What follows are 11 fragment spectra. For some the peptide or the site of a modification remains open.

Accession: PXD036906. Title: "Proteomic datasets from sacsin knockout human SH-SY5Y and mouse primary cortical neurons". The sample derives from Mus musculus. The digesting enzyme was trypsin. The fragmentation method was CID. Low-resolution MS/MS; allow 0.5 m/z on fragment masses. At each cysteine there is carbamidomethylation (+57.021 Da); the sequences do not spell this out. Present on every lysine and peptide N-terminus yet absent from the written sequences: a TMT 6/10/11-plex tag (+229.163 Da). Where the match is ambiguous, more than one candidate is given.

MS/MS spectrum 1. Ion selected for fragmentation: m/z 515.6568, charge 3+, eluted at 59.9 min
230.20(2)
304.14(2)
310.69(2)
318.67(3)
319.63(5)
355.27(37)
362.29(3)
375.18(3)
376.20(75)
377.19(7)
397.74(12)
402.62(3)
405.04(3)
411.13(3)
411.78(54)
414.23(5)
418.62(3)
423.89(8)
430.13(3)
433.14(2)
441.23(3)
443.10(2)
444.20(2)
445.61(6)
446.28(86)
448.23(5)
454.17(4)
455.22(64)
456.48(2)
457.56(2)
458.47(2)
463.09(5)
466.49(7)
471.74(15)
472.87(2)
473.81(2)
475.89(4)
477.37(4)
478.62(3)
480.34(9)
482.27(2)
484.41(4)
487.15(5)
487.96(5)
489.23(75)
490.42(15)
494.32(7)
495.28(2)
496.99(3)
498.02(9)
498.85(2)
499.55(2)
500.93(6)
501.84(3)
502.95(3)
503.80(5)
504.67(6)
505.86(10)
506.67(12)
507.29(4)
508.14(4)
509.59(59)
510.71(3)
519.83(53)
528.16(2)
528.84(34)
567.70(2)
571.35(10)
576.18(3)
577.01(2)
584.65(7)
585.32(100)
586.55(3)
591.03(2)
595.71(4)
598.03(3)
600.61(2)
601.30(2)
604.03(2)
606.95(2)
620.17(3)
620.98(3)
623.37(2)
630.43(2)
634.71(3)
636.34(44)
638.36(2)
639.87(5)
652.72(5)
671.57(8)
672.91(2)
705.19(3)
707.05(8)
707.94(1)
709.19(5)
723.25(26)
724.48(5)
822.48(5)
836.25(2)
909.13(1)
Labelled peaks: y1 = 376.20; y2 = 489.23; y3 = 636.34; y4 = 723.25; b2 = 480.34; b4 = 638.36; b5++ = 355.27; b6 = 822.48; b6++ = 411.78; b7++ = 455.22; b8++ = 528.84; b9++ = 585.32; b7-H2O++ = 446.28; b8-H2O++ = 519.83; precursor-H2O+++ = 509.59; y1 13C = 377.19; y2 13C = 490.42
What it could be:
#1 IHSAALSFLK: confident, 99%
Modifications: only the fixed ones | Error: -0.4 ppm | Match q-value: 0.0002

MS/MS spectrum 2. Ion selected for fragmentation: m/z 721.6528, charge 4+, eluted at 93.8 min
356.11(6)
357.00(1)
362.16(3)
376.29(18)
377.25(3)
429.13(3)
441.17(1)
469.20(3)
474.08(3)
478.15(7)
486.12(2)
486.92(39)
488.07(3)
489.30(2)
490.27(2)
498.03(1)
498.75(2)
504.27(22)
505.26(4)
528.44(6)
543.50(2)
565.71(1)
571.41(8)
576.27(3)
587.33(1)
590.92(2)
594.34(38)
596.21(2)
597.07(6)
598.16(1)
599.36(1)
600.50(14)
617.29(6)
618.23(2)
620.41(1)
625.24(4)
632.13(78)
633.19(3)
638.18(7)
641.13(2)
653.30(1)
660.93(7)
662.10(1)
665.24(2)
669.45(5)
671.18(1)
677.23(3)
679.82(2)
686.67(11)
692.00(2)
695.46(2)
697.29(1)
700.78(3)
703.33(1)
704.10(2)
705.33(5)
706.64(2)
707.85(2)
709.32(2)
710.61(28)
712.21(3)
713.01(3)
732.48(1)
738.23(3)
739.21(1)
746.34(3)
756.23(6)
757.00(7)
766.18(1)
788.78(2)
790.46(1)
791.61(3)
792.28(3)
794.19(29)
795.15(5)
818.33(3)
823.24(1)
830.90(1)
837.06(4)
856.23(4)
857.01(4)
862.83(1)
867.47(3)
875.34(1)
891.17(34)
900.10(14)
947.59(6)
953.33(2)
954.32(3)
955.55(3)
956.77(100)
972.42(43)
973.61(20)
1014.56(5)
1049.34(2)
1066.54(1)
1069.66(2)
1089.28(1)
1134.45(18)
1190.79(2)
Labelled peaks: y1 = 376.29; y2 = 504.27; y3 = 617.29; y4 = 746.34; y6 = 972.42; y6++ = 486.92; b11++ = 660.93; b12++ = 710.61; b15++ = 900.10; b16++ = 956.77; b19++ = 1134.45; b15-H2O++ = 891.17; y1 13C = 377.25; y2 13C = 505.26; y3 13C = 618.23; y6 13C = 973.61
What it could be:
#1 RLGPGGLDPVEVYESLPEELQK: confident, 99%
Modifications: only the fixed ones | Error: +0.9 ppm | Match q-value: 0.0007

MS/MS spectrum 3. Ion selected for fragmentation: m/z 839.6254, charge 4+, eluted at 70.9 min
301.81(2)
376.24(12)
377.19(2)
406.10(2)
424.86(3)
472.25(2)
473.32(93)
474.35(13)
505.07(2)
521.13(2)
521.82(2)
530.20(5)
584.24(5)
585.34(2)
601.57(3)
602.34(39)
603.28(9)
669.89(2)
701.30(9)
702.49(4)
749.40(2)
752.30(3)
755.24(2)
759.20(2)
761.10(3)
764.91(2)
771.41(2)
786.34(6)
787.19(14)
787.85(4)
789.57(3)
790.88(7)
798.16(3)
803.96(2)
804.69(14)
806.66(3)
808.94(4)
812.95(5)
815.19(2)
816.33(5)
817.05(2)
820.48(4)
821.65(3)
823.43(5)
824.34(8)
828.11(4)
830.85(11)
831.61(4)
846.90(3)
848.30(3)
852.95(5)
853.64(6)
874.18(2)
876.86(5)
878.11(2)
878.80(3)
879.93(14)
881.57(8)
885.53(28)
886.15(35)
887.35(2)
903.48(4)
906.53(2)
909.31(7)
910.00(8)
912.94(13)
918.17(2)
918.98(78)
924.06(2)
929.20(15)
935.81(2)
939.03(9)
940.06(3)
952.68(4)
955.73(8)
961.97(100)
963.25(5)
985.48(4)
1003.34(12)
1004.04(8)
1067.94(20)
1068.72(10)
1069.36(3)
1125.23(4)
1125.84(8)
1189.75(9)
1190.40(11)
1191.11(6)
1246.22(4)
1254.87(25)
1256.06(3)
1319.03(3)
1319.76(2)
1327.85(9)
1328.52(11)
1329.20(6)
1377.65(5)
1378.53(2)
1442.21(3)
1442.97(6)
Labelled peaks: y1 = 376.24; y2 = 473.32; y3 = 602.34; y4 = 701.30; y19+++ = 830.85; b12++ = 817.05; b14++ = 939.03; b15++ = 1003.34; b16++ = 1067.94; b17++ = 1125.84; b19++ = 1254.87; b20++ = 1327.85; b21++ = 1377.65; b18++ or b9-H3PO4 = 1190.40; y1 13C = 377.19; y2 13C = 474.35; y3 13C = 603.28; y4 13C = 702.49
What it could be:
#1 ETQT[+79.9663]PLATHQSEEDEEDEEM[+15.9949]VEPK: tentative, 50%
#2 ETQTPLATHQS[+79.9663]EEDEEDEEM[+15.9949]VEPK: doubtful, 25%
#3 ETQTPLAT[+79.9663]HQSEEDEEDEEM[+15.9949]VEPK: doubtful, 15%
#4 ET[+79.9663]QTPLATHQSEEDEEDEEM[+15.9949]VEPK: doubtful, 10%
Localization is not certain.

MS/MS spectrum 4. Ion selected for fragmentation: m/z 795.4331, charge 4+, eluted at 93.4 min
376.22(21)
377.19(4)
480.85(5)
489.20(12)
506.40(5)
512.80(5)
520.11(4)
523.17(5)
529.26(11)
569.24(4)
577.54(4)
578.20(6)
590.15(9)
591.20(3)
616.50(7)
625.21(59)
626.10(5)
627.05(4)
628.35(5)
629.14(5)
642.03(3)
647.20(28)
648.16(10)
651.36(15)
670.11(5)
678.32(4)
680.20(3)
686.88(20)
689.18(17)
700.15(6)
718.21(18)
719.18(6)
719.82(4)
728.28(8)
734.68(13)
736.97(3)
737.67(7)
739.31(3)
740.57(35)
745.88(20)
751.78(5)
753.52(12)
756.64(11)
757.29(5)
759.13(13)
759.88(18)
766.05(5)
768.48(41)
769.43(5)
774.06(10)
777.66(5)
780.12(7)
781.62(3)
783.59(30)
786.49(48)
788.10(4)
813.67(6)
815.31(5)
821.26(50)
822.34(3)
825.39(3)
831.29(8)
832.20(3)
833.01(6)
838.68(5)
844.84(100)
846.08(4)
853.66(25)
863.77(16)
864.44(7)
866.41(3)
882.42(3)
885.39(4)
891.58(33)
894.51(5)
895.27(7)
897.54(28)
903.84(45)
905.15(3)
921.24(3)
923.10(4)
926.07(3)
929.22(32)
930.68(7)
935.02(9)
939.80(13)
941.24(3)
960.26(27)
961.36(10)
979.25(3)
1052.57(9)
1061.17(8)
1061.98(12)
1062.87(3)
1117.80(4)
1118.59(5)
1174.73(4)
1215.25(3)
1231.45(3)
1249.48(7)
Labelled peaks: y1 = 376.22; y2 = 489.20; y3 = 590.15; y4 = 647.20; y5 = 718.21; y6 = 831.29; y12++ = 768.48; y14++ = 853.66; y15++ = 903.84; y18++ = 1061.98; y19+++ = 740.57; b3 = 625.21; b6 = 960.26; b7++ = 529.26; b10++ = 686.88; b18+++ = 745.88; b19+++ = 783.59; b20+++ = 821.26; b21+++ = 844.84; b22+++ = 863.77; b23+++ = 897.54; y18-H2O++ = 1052.57; y10++ or b9++ = 651.36; y24+++ or b24+++ = 935.02; b15++ or y16++ = 939.80; y3 13C = 591.20; b3 13C = 626.10; y4 13C = 648.16; y5 13C = 719.18; y6 13C = 832.20; b6 13C = 961.36
What it could be:
#1 FTFYDGPPFATGLPHYGHILAGTIK: confident, 99%
Modifications: only the fixed ones | Error: -0.8 ppm | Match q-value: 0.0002

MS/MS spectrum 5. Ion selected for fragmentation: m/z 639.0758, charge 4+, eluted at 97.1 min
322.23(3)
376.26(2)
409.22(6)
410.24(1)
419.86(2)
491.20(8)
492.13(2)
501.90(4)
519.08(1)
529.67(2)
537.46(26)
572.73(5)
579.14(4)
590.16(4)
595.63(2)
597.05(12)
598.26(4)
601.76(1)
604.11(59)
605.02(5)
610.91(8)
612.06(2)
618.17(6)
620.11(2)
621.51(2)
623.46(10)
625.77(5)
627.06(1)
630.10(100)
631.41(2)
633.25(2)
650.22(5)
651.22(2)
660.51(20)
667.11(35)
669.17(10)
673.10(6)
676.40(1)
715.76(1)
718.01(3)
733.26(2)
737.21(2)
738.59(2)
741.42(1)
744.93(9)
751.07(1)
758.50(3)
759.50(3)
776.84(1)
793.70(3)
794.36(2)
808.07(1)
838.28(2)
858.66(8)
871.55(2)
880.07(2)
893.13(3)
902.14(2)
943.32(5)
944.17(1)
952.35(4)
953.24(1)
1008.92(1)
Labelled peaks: y2 = 322.23; y3 = 409.22; y4 = 537.46; y5 = 650.22; b10++ = 758.50; b12++ = 858.66; b13++ = 902.14; y3 13C = 410.24; y5 13C = 651.22
What it could be:
#1 LQEEMLQREEAESTLQSFR: confident, 99%
Modifications: only the fixed ones | Error: -0.1 ppm | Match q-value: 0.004

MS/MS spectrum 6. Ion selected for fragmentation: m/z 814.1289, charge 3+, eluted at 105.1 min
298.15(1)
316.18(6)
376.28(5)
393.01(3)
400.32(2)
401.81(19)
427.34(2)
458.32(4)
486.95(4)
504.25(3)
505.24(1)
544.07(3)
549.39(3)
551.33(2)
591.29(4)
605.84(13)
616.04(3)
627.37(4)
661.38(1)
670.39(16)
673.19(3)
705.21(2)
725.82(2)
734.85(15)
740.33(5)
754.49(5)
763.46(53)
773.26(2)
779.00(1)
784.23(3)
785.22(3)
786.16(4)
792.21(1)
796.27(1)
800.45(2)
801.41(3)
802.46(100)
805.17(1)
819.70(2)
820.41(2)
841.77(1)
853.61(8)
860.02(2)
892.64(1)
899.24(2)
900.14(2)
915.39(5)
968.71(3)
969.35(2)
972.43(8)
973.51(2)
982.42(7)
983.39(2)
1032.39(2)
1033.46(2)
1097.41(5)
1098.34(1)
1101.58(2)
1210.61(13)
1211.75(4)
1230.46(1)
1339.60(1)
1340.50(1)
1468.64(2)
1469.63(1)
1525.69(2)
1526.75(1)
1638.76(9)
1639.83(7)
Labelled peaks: y1 = 376.28; y2 = 504.25; y3 = 591.29; y4 = 705.21; y5 = 802.46; y5++ = 401.81; y6 = 915.39; y6++ = 458.32; y7 = 972.43; y8++ = 551.33; y9++ = 616.04; b5 = 627.37; b6 = 740.33; b7 = 853.61; b8 = 982.42; b9 = 1097.41; b9++ = 549.39; b10 = 1210.61; b10++ = 605.84; b11++ = 670.39; b12++ = 734.85; b13 = 1525.69; b13++ = 763.46; b14 = 1638.76; b12-H2O++ = 725.82; b13-H2O++ = 754.49; y2 13C = 505.24; y7 13C = 973.51; b8 13C = 983.39; b9 13C = 1098.34; b10 13C = 1211.75; b13 13C = 1526.75; b14 13C = 1639.83
What it could be:
#1 GLGGILLEDIEEGLPNSQK: confident, 99%
Modifications: only the fixed ones | Error: +0.9 ppm | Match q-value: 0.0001

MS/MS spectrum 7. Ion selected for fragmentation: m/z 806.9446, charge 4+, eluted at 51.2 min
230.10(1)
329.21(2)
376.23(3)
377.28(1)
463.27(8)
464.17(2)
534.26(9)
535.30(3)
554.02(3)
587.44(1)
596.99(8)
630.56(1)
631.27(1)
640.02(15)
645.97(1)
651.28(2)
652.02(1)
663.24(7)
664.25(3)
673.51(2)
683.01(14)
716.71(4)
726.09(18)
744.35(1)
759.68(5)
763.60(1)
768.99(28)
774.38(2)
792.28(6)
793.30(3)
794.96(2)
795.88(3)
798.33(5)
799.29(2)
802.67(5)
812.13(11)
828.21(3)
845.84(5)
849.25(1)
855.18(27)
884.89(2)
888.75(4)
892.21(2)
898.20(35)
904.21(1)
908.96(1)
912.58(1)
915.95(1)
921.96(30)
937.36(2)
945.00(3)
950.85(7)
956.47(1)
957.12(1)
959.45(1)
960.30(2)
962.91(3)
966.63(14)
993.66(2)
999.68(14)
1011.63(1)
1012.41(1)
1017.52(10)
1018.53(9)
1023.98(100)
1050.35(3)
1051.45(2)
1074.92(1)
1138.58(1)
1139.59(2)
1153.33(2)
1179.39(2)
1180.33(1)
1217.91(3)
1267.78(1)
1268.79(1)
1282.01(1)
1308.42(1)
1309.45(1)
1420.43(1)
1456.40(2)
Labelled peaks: y1 = 376.23; y2 = 463.27; y3 = 534.26; y4 = 663.24; y5 = 792.28; y7 = 1050.35; y19+++ = 937.36; y20+++ = 966.63; b12+++ = 640.02; b13++ = 1023.98; b13+++ = 683.01; b14+++ = 726.09; b15+++ = 768.99; b16+++ = 812.13; b17+++ = 855.18; b18+++ = 898.20; b19+++ = 921.96; precursor-H2O++++ = 802.67; y2 13C = 464.17; y3 13C = 535.30; y4 13C = 664.25; y5 13C = 793.30; y7 13C = 1051.45
What it could be:
#1 VSSAGLSLKKEEEEEEEEASK: confident, 99%
Modifications: only the fixed ones | Error: +0.3 ppm | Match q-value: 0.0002

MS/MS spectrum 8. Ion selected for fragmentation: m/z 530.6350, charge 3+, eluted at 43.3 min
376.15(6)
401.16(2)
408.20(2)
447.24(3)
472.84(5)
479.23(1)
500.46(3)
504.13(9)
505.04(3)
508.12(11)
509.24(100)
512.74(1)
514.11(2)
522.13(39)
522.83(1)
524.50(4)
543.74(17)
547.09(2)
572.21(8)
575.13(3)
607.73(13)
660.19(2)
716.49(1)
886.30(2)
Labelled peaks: y1 = 376.15; y2 = 447.24; y3 = 504.13; y4 = 575.13; b4 = 660.19; b7++ = 472.84; b8++ = 508.12; b9++ = 543.74; b10++ = 572.21; b11++ = 607.73; y9-H2O++ = 514.11; y3 13C = 505.04
What it could be:
#1 SDIDVNAAAGAK: fairly confident, 90%
Modifications: only the fixed ones | Error: +0.3 ppm | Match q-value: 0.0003

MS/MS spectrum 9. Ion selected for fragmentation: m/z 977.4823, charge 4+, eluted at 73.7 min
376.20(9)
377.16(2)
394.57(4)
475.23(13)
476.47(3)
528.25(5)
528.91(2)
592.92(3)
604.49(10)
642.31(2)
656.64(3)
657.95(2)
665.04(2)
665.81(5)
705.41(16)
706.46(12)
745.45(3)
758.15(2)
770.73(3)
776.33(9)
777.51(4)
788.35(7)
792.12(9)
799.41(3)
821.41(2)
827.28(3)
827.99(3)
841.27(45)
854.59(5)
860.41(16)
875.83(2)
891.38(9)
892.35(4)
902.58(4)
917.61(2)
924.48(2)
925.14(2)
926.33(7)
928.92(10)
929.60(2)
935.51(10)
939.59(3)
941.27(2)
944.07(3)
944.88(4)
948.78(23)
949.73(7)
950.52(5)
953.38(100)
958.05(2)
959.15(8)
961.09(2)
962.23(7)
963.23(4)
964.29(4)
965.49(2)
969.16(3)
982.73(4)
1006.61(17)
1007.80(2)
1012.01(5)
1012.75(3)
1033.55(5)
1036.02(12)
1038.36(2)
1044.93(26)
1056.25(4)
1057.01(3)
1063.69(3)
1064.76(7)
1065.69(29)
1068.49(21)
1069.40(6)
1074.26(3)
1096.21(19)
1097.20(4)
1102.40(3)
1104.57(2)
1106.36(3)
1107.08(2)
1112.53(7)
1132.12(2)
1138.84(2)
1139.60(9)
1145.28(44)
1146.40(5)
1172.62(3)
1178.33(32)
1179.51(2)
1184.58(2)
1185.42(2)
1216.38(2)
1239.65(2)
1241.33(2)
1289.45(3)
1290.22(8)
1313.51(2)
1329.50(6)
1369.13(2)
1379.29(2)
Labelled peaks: y1 = 376.20; y2 = 475.23; y3 = 604.49; y4 = 705.41; y5 = 776.33; y6 = 891.38; y8 = 1033.55; y9 = 1104.57; b27+++ = 1178.33; b7-H3PO4++ = 528.25; b8-H3PO4 = 1184.58; b8-H3PO4++ = 592.92; b12-H3PO4++ = 841.27; b14-H3PO4++ or b24+++ = 1068.49; b27-H3PO4+++ or b26+++ = 1145.28; precursor-H3PO4++++ = 953.38; y1 13C = 377.16; y5 13C = 777.51; y6 13C = 892.35
What it could be:
#1 KAEGAGT[+79.9663]EEEGT[+79.9663]PKESEPQAAADATEVK: leaning, 70%
#2 KAEGAGT[+79.9663]EEEGTPKES[+79.9663]EPQAAADATEVK: doubtful, 20%
#3 KAEGAGTEEEGT[+79.9663]PKES[+79.9663]EPQAAADATEVK: doubtful, 5%
Localization is not certain.

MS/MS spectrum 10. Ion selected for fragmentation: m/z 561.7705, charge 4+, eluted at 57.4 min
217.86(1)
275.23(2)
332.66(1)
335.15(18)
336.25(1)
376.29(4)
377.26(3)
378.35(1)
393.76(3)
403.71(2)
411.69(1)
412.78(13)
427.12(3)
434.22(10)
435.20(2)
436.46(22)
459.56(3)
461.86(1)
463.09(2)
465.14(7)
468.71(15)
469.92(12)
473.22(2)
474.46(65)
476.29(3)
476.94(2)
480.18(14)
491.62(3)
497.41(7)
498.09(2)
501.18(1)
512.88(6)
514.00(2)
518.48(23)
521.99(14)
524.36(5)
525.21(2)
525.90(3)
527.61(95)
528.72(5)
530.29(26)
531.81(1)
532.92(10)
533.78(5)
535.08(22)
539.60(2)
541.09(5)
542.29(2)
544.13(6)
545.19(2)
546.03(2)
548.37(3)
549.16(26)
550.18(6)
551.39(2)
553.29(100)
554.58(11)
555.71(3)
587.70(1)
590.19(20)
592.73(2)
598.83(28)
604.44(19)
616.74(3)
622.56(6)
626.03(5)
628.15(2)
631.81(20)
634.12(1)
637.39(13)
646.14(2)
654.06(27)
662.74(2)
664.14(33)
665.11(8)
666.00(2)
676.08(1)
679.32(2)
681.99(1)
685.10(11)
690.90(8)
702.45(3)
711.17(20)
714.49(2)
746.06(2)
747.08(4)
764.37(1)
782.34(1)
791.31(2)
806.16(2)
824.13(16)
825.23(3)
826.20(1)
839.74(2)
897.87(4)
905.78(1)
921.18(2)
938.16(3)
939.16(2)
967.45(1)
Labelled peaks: y2 = 335.15; y3 = 434.22; y4 = 549.16; y5 = 664.14; y6 = 824.13; y6++ = 412.78; y7 = 938.16; b6++ = 532.92; b7++ = 590.19; b8++ = 654.06; b8+++ = 436.46; b9++ = 711.17; b9+++ = 474.46; b10+++ = 527.61; b12+++ = 604.44; b13+++ = 637.39; b14+++ = 690.90; y5-H2O = 646.14; y6-H2O = 806.16; y3 13C = 435.20; y4 13C = 550.18; y5 13C = 665.11; y6 13C = 825.23; y7 13C = 939.16
What it could be:
#1 RWLHEINQNCDDVCR: confident, 99%
Modifications: only the fixed ones | Error: +0.1 ppm | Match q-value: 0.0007

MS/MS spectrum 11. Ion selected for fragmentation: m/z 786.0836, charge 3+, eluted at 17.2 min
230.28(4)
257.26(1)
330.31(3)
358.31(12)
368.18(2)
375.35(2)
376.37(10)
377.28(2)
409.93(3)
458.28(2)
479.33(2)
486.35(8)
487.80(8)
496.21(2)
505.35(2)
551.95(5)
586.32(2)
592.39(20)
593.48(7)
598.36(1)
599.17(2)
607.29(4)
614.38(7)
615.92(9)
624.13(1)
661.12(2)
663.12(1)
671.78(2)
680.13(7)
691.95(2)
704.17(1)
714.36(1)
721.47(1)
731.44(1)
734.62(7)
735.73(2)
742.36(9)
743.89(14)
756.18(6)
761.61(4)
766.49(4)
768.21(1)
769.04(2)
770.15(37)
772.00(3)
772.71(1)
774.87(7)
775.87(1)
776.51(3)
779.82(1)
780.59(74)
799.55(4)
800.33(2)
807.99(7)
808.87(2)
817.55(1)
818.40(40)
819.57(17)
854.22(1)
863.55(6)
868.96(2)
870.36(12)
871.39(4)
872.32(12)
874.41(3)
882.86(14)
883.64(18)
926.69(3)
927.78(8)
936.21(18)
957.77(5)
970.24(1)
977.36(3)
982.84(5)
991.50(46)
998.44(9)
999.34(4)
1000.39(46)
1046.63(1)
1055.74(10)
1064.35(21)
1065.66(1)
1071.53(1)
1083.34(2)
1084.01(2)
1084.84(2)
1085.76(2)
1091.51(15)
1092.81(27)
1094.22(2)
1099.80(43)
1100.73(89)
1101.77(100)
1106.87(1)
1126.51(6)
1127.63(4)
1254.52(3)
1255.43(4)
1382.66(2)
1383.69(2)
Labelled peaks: y1 = 376.37; y2 = 505.35; y3 = 592.39; y5 = 818.40; y5++ = 409.93; y6++ = 487.80; y7++ = 551.95; y8++ = 615.92; y9++ = 680.13; y10++ = 743.89; y11++ = 807.99; y12++ = 872.32; y13++ = 936.21; y14++ = 1000.39; b2 = 486.35; b3 = 614.38; b4 = 742.36; b5 = 870.36; b6 = 998.44; b7 = 1126.51; b8 = 1254.52; b9 = 1382.66; b9++ = 691.95; b10++ = 770.15; b12++ = 882.86; a1 = 330.31; b1 or y1-H2O = 358.31; y1 13C = 377.28; y3 13C = 593.48; y5 13C = 819.57; b5 13C = 871.39; b6 13C = 999.34; b7 13C = 1127.63; b9 13C = 1383.69
What it could be:
#1 QQQQQQQQQRPESEK: confident, 99%
Modifications: only the fixed ones | Error: -0.3 ppm | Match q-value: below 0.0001